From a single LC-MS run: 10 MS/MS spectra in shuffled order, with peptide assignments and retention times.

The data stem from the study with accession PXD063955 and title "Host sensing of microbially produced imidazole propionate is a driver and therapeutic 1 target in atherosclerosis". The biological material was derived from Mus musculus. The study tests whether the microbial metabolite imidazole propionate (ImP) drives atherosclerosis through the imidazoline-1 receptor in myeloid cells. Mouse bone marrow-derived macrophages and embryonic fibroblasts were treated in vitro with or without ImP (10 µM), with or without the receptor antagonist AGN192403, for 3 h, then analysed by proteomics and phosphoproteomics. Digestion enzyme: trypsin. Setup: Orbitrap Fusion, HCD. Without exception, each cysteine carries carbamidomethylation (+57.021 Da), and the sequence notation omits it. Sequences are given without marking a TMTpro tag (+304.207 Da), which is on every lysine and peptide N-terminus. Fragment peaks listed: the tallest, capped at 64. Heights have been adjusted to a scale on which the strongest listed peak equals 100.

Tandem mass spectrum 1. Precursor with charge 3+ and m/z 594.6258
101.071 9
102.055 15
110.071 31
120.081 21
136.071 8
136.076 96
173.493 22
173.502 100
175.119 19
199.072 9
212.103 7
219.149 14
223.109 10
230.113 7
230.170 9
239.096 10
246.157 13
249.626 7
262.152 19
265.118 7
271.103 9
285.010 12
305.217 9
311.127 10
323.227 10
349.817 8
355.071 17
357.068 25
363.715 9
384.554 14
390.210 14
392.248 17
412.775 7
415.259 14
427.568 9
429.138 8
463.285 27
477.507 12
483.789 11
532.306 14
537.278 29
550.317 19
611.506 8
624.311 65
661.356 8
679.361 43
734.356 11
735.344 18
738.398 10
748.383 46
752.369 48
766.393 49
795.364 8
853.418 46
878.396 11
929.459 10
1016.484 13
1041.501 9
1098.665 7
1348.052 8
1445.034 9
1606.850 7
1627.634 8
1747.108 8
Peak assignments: 136.076 immonium Y | 624.311 y_5 | 766.393 b_5 | 752.369 y_6 | 748.383 b_5-H2O | 853.418 y_7 | 679.361 b_4 | 537.278 y_4 | 463.285 b_2 | 120.081 immonium F | 175.119 y_1 | 550.317 b_3 | 262.152 y_2 | 735.344 y_6-NH3 | 392.248 b_1 | 102.055 immonium E | 390.210 y_3 | 532.306 b_3-H2O | 1016.484 y_8 | 734.356 y_6-H2O | 738.398 a_5 | 929.459 b_6 | 101.071 immonium Q | 305.217 cleaved tag | 661.356 b_4-H2O | 230.113 internal TQ | 212.103 internal TQ-H2O | 265.118 internal YT
Proposed peptide: SASESYTQSFQSR
Confidence: 0.99
Recorded at 68.0 min

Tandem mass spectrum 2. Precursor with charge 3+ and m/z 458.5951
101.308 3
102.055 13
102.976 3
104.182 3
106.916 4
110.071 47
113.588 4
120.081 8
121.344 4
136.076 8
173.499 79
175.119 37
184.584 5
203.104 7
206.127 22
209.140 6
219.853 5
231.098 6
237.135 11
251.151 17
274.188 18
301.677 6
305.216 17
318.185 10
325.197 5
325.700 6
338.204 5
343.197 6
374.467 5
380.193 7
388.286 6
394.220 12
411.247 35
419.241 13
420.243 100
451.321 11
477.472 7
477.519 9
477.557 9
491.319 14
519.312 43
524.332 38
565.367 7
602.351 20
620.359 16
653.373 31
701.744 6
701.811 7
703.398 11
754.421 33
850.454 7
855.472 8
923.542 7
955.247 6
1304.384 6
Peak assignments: 420.243 b_1 | 110.071 immonium H | 519.312 b_2 | 524.332 y_4 | 175.119 y_1 | 411.247 y_3 | 754.421 y_6 | 653.373 y_5 | 206.127 y_3^2 | 602.351 b_3-H2O | 274.188 y_2 | 305.216 cleaved tag | 251.151 internal LH | 620.359 b_3 | 491.319 a_2 | 102.055 immonium E | 394.220 y_3-NH3 | 703.398 b_4-H2O | 237.135 internal HV | 318.185 y_5-H2O^2 | 855.472 y_7 | 380.193 internal ELH | 203.104 internal TT | 850.454 b_5 | 209.140 internal HV-CO | 231.098 internal TE
Proposed peptide: DVTTELHVR
Confidence: 0.99
Recorded at 82.3 min

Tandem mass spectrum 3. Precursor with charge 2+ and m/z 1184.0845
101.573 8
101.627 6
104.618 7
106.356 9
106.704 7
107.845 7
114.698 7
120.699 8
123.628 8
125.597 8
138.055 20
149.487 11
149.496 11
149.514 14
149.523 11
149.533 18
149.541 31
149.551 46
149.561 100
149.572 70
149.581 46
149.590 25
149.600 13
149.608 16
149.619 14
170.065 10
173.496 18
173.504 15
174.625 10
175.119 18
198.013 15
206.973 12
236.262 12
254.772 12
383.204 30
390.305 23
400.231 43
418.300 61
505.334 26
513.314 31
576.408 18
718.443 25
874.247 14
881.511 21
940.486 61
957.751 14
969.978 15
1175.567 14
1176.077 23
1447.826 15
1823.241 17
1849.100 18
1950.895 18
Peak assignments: 940.486 y_8 | 418.300 b_1 | 400.231 y_3 | 513.314 y_4 | 383.204 y_3-NH3 | 505.334 b_2 | 718.443 b_4 | 390.305 a_1 | 1176.077 parent-NH3^2+i | 881.511 b_5 | 1950.895 b_14-NH3 | 576.408 a_3 | 175.119 y_1 | 1175.567 parent-NH3^2
Proposed peptide: LSVNYEQCEPNSELPQR
Confidence: 0.99
Recorded at 132.7 min

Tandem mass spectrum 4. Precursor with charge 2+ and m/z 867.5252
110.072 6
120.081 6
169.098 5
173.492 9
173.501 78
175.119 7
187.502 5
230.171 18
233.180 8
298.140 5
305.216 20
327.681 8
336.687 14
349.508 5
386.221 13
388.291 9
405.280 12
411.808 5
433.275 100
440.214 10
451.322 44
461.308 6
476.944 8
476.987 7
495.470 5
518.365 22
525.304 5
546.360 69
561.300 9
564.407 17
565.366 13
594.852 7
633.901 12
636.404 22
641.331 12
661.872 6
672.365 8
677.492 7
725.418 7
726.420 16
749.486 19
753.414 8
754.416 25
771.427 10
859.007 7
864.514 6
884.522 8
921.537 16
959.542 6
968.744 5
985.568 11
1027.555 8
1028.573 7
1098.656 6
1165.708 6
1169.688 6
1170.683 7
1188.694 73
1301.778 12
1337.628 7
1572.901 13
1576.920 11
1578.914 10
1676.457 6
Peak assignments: 433.275 b_1 | 1188.694 y_9 | 546.360 b_2 | 451.322 y_1 | 518.365 a_2 | 636.404 y_3 | 305.216 cleaved tag | 749.486 y_4 | 921.537 y_6 | 565.366 y_2 | 405.280 a_1 | 1301.778 y_10 | 985.568 b_7 | 440.214 internal PGLGD | 1170.683 y_9-H2O | 594.852 y_9^2 | 859.007 parent-NH3^2 | 864.514 y_5 | 1098.656 b_8 | 1169.688 b_9
Proposed peptide: QIPGLGDIANK
Confidence: 0.99
Recorded at 197.6 min

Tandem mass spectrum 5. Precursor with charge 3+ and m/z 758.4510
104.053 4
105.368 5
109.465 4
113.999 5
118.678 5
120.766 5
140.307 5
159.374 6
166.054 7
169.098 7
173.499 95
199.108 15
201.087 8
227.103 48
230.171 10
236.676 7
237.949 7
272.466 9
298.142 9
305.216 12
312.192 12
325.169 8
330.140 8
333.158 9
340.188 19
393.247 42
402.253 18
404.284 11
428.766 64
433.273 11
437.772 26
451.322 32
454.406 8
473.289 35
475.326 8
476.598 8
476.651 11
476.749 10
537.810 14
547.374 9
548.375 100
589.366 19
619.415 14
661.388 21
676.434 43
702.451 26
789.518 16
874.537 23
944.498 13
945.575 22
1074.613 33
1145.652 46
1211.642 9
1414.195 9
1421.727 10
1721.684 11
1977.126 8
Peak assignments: 548.375 y_2 | 1145.652 b_10 | 676.434 y_4 | 1074.613 b_9 | 451.322 y_1 | 702.451 b_5 | 874.537 b_7 | 945.575 b_8 | 340.188 internal PEI | 589.366 b_4 | 789.518 y_5 | 619.415 y_3 | 305.216 cleaved tag | 404.284 b_1 | 298.142 internal EAP | 475.326 b_2
Proposed peptide: VAGGLTAAEAPEIIGAPK
Confidence: 0.99
Recorded at 229.4 min

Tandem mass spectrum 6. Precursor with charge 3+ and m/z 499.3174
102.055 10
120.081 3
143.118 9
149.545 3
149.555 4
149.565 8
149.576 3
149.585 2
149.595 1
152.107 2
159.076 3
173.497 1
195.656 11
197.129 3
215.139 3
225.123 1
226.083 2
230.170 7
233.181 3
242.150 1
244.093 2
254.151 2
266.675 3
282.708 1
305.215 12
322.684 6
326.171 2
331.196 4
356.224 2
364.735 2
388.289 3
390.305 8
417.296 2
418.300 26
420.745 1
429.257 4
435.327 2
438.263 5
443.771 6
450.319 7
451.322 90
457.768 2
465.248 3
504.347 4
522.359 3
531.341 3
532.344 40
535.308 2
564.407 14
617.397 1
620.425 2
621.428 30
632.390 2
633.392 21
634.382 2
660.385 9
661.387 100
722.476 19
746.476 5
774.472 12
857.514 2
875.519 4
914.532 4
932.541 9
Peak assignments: 661.387 b_3 | 451.322 y_1 | 532.344 b_2 | 621.428 y_3 | 418.300 b_1 | 633.392 a_3 | 722.476 y_4 | 564.407 y_2 | 305.215 cleaved tag | 774.472 b_4 | 102.055 immonium E | 932.541 b_6 | 390.305 a_1 | 746.476 a_4 | 875.519 b_5 | 504.347 a_2 | 914.532 b_6-H2O | 197.129 internal LT-H2O | 215.139 internal LT | 159.076 internal TG | 244.093 internal NE | 226.083 internal NE-H2O | 857.514 b_5-H2O | 282.708 y_2^2
Proposed peptide: INELTGIK
Confidence: 0.99
Recorded at 170.4 min

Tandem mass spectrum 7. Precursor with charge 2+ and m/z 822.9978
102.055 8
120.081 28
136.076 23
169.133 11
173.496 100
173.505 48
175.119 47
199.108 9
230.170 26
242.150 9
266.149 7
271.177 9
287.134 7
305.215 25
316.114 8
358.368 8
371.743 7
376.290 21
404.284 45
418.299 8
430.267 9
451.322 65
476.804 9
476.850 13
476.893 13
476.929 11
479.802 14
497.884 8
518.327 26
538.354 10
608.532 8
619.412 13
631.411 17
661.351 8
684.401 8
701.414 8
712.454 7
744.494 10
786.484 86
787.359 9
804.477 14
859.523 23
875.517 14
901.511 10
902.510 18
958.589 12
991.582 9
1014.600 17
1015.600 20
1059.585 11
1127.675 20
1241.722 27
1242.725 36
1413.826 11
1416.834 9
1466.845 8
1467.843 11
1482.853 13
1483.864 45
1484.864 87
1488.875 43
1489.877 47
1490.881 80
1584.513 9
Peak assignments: 786.484 y_8 | 175.119 y_1 | 404.284 b_1 | 1242.725 y_12+i | 1241.722 y_12 | 518.327 b_2 | 305.215 cleaved tag | 859.523 b_5 | 376.290 a_1 | 1015.600 y_10+i | 1127.675 y_11 | 631.411 b_3 | 1014.600 y_10 | 958.589 b_6 | 901.511 y_9 | 744.494 b_4 | 242.150 internal GAL | 271.177 y_2-NH3 | 287.134 internal ASGA
Proposed peptide: VNILDVASGALLR
Confidence: 0.90
Recorded at 309.4 min

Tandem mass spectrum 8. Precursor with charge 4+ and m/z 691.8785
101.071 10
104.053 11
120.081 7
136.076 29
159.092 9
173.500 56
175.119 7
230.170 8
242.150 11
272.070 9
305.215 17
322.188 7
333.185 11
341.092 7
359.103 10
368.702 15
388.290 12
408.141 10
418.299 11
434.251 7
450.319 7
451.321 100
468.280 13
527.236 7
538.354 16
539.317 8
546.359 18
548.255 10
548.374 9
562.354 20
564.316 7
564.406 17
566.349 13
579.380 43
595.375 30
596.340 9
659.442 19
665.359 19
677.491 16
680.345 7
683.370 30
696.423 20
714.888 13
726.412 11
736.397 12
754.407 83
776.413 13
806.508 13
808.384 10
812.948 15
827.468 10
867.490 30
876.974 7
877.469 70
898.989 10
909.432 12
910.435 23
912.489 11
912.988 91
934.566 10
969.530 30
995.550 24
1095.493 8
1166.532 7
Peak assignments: 451.321 y_1 | 912.988 b_13^2 | 754.407 b_10-H2O^2 | 877.469 b_12^2 | 595.375 y_3 | 969.530 b_14^2 | 696.423 y_4 | 659.442 b_3 | 546.359 b_2 | 305.215 cleaved tag | 538.354 y_2 | 812.948 b_11^2 | 714.888 b_9^2 | 104.053 immonium M | 418.299 b_1 | 242.150 internal QI | 827.468 y_5 | 101.071 immonium Q
Proposed peptide: LQIPEEEREPVEAIMTGSK
Confidence: 0.90
Probably mixed in: YAGSALQYEDVGTAVQNLQK (4+, m/z 691.63): 539.317 b_2 | 579.380 y_2 | 596.340 b_3 | 683.370 b_4 | 806.508 y_4 | 867.490 b_6 | 934.566 y_5 | 995.550 b_7
Recorded at 224.3 min

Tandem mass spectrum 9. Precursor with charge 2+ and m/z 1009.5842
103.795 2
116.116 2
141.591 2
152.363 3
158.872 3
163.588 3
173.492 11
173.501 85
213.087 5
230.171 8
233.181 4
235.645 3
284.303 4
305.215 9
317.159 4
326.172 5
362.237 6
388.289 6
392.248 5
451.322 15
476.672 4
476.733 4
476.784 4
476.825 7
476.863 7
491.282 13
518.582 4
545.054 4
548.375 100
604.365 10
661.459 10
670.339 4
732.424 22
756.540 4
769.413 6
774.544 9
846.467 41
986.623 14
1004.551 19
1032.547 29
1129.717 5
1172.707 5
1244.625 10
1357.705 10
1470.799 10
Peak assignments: 548.375 y_2 | 846.467 b_5 | 1032.547 b_6 | 732.424 b_4 | 1004.551 a_6 | 451.322 y_1 | 986.623 y_6 | 491.282 b_2 | 604.365 b_3 | 1357.705 b_9 | 1244.625 b_8 | 661.459 y_3 | 1470.799 b_10 | 774.544 y_4 | 305.215 cleaved tag | 362.237 b_1 | 1172.707 y_7 | 326.172 internal PDL | 213.087 internal PD
Proposed peptide: GELQNWPDLLPK
Confidence: 0.99
Recorded at 275.7 min

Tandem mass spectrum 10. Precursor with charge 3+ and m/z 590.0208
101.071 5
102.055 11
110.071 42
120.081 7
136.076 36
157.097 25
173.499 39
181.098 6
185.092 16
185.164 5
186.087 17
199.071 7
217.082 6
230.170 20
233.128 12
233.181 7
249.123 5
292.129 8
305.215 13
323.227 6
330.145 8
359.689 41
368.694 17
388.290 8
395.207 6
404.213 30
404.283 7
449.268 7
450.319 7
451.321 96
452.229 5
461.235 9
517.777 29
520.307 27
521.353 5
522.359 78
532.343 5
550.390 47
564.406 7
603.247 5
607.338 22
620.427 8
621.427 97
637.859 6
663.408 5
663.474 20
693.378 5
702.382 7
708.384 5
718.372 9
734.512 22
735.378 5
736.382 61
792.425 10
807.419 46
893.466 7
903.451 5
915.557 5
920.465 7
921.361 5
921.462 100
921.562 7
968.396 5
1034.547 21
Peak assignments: 921.462 b_7 | 621.427 y_3 | 451.321 y_1 | 522.359 y_2 | 736.382 b_5 | 807.419 b_6 | 520.307 b_3 | 734.512 y_4 | 607.338 b_4 | 1034.547 b_8 | 186.087 internal AN | 305.215 cleaved tag | 102.055 immonium E | 718.372 b_5-H2O | 893.466 a_7 | 199.071 internal SE-H2O | 449.268 b_2 | 217.082 internal SE | 903.451 b_7-H2O | 708.384 a_5
Proposed peptide: SGASEANLIVAK
Confidence: 0.99
Recorded at 135.8 min